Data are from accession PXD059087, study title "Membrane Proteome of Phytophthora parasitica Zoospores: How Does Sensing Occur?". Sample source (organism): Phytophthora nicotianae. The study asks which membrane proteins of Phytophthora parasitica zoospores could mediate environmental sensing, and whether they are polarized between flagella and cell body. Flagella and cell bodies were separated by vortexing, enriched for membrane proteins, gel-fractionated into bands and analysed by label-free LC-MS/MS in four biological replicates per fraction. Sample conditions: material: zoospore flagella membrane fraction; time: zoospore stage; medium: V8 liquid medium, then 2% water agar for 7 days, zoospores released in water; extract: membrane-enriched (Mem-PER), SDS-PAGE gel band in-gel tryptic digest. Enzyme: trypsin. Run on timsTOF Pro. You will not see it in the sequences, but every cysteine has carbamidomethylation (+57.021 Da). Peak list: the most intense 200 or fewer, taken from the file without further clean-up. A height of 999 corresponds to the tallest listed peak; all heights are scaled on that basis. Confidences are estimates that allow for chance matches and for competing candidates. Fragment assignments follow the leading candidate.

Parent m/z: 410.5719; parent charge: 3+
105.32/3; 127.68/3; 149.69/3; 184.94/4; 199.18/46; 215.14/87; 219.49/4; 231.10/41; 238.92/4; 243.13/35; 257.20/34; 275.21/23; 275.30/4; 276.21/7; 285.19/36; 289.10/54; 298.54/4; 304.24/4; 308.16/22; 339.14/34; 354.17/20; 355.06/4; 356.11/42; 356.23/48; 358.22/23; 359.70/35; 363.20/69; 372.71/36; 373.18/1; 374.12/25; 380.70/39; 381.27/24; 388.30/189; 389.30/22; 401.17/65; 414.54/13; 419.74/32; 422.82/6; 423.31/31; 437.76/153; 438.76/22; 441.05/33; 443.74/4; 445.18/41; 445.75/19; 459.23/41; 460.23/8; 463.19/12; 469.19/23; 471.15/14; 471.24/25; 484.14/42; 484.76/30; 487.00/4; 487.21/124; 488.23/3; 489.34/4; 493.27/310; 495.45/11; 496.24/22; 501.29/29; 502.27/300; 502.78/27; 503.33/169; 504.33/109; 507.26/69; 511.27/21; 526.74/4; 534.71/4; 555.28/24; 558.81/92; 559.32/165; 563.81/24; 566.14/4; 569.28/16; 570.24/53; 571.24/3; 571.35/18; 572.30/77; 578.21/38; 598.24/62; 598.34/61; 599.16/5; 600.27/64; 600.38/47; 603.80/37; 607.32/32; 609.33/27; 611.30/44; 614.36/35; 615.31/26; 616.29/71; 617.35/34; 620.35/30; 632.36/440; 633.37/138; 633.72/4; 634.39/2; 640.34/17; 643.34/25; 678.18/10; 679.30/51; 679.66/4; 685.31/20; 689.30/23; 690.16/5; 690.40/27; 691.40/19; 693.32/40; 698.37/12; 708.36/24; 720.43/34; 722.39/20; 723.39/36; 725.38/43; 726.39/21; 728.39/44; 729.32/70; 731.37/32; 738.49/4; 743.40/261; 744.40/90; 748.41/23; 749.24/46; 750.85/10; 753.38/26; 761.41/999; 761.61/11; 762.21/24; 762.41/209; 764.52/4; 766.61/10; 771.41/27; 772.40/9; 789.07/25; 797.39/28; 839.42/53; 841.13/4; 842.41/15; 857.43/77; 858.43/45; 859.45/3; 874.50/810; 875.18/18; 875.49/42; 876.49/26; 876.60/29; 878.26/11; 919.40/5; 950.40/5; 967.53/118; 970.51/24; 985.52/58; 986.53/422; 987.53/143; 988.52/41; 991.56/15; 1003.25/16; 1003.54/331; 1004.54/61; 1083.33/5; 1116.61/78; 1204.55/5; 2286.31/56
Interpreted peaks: 199.18 a2, 215.14 int. IE-CO, 243.13 int. IE, 257.20 y2-H2O, 275.21 y2, 276.21 y2 M+1, 356.23 b3, 374.12 int. EED, 388.30 y3, 437.76 y7²⁺, 487.21 int. LEED, 493.27 y8-H2O²⁺, 502.27 y8²⁺, 502.78 y8²⁺ M+1, 503.33 y4, 504.33 y4 M+1, 558.81 y9²⁺, 598.34 b5, 614.36 y5-H2O, 632.36 y5, 633.37 y5 M+1, 743.40 y6-H2O, 744.40 y6-H2O M+1, 761.41 y6, 762.41 y6 M+1, 842.41 b7, 874.50 y7, 985.52 y8-H2O, 1003.54 y8, 1004.54 y8 M+1, 1116.61 y9
Plausible peptides:
1) LIELEEDLKK [secure]
PTMs: none; Chemical formula: C55H96N12O19; Calculated mass: 1228.6915 Da; Intensity explained: 57%; Backbone bonds with an ion: 8 of 9; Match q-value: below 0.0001; Observed mass: 1228.694 Da; Residues whose order the peaks leave open: none